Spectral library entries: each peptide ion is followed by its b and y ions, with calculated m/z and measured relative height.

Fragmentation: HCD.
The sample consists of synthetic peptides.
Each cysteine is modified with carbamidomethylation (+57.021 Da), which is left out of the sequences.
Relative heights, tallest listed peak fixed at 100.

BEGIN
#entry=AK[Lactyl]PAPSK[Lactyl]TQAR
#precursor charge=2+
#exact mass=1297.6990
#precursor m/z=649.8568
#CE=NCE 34
m/z              интенсивность    отнесение
--------------------------------------------------
175.119          2                y1
246.156          1                y2
272.160          20               b2
338.193          1                y5²⁺
369.213          2                b3
374.215          1                y3
381.709          1                y6²⁺
430.235          34               y7²⁺
440.250          1                b4
465.754          4                y8²⁺
475.262          3                y4
514.280          10               y9²⁺
614.338          1                y10²⁺
675.378          2                y5
762.410          5                y6
824.451          1                b7
859.463          38               y7
930.500          7                y8
1027.553         100              y9
END

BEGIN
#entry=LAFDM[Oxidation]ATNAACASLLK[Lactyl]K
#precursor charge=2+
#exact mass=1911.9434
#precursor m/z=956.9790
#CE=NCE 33
m/z              интенсивность    отнесение
--------------------------------------------------
147.113          21               y1
185.128          38               b2
332.197          7                b3
347.229          100              y2
447.224          16               b4
460.313          55               y3
573.397          26               y4
594.259          6                b5
660.429          39               y5
665.296          6                b6
731.466          25               y6
766.344          3                b7
951.424          9                b9
1022.461         6                b10
END

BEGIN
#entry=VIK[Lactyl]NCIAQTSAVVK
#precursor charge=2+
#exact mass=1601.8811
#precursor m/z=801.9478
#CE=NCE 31
m/z              интенсивность    отнесение
--------------------------------------------------
147.113          40               y1
213.160          28               b2
246.181          40               y2
345.250          17               y3
413.276          52               b3
416.287          11               y4
503.319          21               y5
527.319          15               b4
550.792          4                b9²⁺
604.366          31               y6
728.895          2                b13²⁺
732.425          30               y7
752.414          2                y13²⁺
803.462          100              y8
916.546          51               y9
999.529          1                b8
1187.609         1                b10
1357.714         1                b12
END